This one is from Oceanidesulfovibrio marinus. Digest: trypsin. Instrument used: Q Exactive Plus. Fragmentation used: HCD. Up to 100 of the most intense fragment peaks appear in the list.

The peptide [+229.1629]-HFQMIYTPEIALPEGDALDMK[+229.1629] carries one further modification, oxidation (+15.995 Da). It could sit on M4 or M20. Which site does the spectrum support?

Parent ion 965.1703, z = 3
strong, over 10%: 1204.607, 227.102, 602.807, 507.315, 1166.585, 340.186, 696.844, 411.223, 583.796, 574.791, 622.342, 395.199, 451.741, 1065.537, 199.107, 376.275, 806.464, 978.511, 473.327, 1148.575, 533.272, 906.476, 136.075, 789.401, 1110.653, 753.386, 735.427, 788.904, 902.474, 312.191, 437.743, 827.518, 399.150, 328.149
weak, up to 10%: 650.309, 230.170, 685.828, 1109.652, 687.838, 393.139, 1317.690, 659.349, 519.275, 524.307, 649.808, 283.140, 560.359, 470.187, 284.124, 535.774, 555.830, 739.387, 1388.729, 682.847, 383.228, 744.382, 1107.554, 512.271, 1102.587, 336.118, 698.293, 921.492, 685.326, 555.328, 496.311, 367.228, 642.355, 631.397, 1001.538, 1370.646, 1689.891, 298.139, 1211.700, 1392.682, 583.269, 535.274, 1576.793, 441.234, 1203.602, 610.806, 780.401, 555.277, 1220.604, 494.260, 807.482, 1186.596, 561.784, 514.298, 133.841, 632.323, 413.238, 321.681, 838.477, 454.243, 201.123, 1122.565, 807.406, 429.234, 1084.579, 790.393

M4 is the modified position, so the peptide reads [+229.1629]-HFQM[+15.9949]IYTPEIALPEGDALDMK[+229.1629]. M4 accounts for y2 at 507.315, y9^2 at 602.807 and y9 at 1204.607, which M20 cannot do.

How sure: almost certain
Interpreted peaks: 1204.61 [y9], 227.10 [int(PE)], 602.81 [y9^2], 507.32 [y2], 1166.59 [b7], 340.19 [int(PEI)], 696.84 [b9^2], 411.22 [int(PEIA)], 583.80 [b7^2], 574.79 [b7-18^2], 622.34 [y3], 395.20 [b4^2], 451.74 [b5^2], 1065.54 [b6], 199.11 [int(TP)], 376.28 [y1], 806.46 [y5], 978.51 [y7], 1148.58 [b7-18], 533.27 [b6^2], 906.48 [y15-17^2], 136.08 [imm Y], 789.40 [b11^2 13C], 753.39 [b10^2], 735.43 [y4], 788.90 [b11^2], 902.47 [b5], 399.15 [int(PEGD)], 328.15 [int(TPE)], 230.17 [whole tag], 687.84 [b9-18^2], 1317.69 [y10], 659.35 [y10^2], 524.31 [int(PEIAL)], 470.19 [int(PEGDA)], 284.12 [int(PEG)], 1388.73 [y11], 744.38 [b10-18^2], 1107.55 [y8], 1102.59 [b7-64], 921.49 [y6], 367.23 [b1], 642.36 [b3], 1001.54 [b6-64], 1689.89 [b12], 1392.68 [b9], 583.27 [int(PEGDAL)], 1576.79 [b11], 441.23 [int(TPEI)], 1186.60 [y9-18], 514.30 [b2], 632.32 [b8^2], 321.68 [b3^2], 838.48 [b5-64]